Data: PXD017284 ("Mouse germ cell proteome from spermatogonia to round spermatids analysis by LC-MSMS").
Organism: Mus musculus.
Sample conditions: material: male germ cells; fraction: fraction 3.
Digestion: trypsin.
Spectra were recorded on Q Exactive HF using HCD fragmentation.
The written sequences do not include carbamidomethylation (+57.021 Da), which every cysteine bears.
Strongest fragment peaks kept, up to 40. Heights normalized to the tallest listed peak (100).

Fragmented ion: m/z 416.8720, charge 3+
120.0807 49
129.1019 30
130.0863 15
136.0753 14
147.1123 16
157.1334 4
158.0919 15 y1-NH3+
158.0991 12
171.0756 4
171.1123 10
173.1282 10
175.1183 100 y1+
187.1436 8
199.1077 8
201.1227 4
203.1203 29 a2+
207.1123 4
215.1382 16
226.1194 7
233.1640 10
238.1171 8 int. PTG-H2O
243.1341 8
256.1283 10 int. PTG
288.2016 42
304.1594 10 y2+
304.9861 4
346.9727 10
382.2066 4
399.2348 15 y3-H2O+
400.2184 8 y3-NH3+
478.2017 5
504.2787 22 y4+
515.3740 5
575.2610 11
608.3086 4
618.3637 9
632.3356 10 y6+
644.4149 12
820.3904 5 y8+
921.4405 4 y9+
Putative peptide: MVPTGMGASLER (confidence 99%)
Modified residues: none
Elemental formula: C51H89N15O17S2
Calculated mass: 1247.6002 Da
Explained intensity: 41%
Bonds covered: 6 of 11
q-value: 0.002
Protein: Heterogeneous nuclear ribonucleoprotein M (Hnrnpm, Q9D0E1)
Protein positions: 531-542
Observed mass: 1247.594 Da